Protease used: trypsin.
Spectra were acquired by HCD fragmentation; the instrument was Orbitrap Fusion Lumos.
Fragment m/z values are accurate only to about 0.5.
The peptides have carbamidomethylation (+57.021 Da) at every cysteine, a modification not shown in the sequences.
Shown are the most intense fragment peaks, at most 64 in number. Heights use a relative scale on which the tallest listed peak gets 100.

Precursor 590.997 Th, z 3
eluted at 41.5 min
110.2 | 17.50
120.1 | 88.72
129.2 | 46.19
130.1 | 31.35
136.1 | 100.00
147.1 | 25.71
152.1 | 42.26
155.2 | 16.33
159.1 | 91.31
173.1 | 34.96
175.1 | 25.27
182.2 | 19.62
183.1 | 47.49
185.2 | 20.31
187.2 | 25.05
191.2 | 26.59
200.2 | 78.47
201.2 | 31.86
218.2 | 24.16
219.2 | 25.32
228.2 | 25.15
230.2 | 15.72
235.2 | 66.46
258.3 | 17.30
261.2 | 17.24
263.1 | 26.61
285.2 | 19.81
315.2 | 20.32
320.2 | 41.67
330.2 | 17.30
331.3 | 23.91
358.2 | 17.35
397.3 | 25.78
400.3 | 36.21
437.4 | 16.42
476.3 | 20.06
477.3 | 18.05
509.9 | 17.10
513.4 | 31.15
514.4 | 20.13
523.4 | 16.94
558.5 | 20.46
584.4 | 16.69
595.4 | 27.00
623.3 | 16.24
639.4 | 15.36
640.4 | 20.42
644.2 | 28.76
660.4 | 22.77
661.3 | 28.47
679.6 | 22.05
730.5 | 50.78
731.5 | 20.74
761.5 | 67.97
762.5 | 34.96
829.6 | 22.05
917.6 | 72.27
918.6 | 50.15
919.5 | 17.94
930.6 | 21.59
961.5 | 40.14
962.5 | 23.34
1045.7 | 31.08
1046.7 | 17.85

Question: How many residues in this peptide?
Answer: Residue count: 17.

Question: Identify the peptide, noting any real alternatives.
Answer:
* QVWAGAIDTVGDKVLAK [very high, 99%]

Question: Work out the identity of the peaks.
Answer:
  129.2 y1-H2O
  147.1 y1
  159.1 imm. W
  200.2 a2 or y2-H2O
  218.2 y2
  228.2 b2
  331.3 y3
  397.3 b3-NH3
  523.4 y10^2
  558.5 y5
  595.4 b6-H2O
  644.2 y13^2
  679.6 y14^2
  730.5 y7
  731.5 y7 M+1
  829.6 y8
  930.6 y9
  1045.7 y10
  1046.7 y10 M+1

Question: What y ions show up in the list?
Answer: y1, y2, y3, y5, y7, y8, y9, y10, y13 and y14.

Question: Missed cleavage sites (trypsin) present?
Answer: The sequence shows 1: after K13.